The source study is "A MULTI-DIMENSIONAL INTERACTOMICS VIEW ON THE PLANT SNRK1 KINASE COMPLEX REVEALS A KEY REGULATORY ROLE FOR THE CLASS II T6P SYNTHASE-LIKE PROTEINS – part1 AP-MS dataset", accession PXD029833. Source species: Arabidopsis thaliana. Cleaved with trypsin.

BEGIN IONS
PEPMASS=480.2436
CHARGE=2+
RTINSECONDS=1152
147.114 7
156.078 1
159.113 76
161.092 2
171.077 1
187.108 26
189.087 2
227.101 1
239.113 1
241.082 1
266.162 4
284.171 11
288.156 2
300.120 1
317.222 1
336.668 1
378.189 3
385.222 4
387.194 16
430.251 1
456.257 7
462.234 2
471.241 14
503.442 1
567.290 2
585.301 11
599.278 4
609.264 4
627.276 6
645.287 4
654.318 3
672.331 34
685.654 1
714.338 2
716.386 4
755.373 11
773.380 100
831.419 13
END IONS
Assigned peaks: 773.38 (y(7)), 159.11 (a(2)), 672.33 (y(6)), 187.11 (b(2)), 387.19 (y(7)²⁺), 471.24 (parent-H2O²⁺), 284.17 (y(2)), 585.30 (y(5)), 755.37 (y(7)-H2O), 456.26 (y(4)), 147.11 (y(1)), 385.22 (y(3)), 266.16 (y(2)-H2O), 654.32 (y(6)-H2O), 378.19 (y(7)-H2O²⁺), 567.29 (y(5)-H2O), 288.16 (b(3)), 189.09 (TS internal), 161.09 (TS-CO internal), 239.11 (TH internal), 171.08 (TS-H2O internal), 336.67 (y(6)²⁺)
Best candidate: SVTSEATHK
Est. probability: 99%
Calculated mass: 958.4720 Da | Intensity explained: 87% | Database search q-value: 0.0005 | Observed mass: 958.473 Da | Residues the ladder does not order: S1-V2